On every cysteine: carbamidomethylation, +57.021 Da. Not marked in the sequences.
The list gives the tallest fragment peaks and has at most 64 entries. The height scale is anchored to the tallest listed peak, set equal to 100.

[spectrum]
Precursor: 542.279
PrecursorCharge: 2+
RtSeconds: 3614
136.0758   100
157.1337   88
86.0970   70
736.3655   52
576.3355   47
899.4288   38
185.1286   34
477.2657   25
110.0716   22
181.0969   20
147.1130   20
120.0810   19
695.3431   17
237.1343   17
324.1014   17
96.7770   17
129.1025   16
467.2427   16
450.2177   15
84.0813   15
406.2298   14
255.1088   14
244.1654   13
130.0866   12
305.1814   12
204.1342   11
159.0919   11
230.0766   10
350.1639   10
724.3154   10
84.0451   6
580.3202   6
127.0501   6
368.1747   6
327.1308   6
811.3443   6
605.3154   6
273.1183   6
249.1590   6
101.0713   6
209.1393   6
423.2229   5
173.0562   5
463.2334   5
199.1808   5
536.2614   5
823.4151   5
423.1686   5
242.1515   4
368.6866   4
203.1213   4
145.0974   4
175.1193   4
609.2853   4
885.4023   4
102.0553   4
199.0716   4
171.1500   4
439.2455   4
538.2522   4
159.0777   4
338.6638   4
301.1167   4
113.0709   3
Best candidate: ALYCVATTGK
Confidence: near certain, 99%
PTMs: only the fixed ones
Formula: C47H78N12O15S
Cleavages seen: 8 of 9
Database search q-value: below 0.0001
Species: Escherichia coli
Neutral mass: 1082.543 Da
Fragment annotation:
147.1130: y1
204.1342: y2
305.1814: y3
406.2298: y4
477.2657: y5
576.3355: y6
736.3655: y7
368.6866: y7++
899.4288: y8
450.2177: y8++
185.1286: b2
129.1025: y1-H2O
130.0866: y1-NH3
157.1337: a2
159.0777: int TG
324.1014: int YC
423.1686: int YCV
84.0813: immonium K-NH3
86.0970: immonium L/I
136.0758: immonium Y
Likely also present: HVMVSTGTSDADFEK (3+), giving b2 237.1343, b3 368.1747, y3 423.2229, b4 467.2427, y4 538.2522, y5 609.2853, y6 724.3154, y7 811.3443

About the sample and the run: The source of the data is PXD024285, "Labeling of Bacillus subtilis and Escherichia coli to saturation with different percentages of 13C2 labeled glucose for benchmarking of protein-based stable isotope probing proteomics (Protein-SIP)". The study's record names Escherichia coli and Bacillus subtilis subsp. subtilis 6051-HGW. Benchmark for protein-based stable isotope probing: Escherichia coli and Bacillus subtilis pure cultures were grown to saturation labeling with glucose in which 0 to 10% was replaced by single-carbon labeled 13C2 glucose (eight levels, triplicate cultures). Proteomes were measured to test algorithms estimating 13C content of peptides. Recorded for this sample: strain: K12; material: cells; medium: M9 minimal medium with glucose; treatment: glucose-2-13C labeling; dose: 0% 13C2 glucose (natural abundance). Protein cleavage by trypsin. Spectra were acquired by HCD fragmentation; the instrument was Q Exactive Plus.